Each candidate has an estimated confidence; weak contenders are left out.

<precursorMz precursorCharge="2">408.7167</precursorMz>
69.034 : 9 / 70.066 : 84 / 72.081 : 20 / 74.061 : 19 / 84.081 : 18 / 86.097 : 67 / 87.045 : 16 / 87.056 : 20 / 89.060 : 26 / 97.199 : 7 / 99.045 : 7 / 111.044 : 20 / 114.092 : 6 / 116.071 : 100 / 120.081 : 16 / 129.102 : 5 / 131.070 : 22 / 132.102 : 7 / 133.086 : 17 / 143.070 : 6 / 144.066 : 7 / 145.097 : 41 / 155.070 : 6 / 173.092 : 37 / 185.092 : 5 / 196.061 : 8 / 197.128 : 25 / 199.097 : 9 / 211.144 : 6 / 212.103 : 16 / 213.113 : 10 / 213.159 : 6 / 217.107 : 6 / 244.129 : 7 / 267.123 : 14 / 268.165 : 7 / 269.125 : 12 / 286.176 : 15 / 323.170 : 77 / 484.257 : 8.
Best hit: no confident match

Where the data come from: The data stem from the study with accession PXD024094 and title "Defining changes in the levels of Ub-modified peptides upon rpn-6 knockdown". The sample is from Caenorhabditis elegans. Digestion: trypsin. Fragmentation by HCD; spectra measured on Q Exactive HF.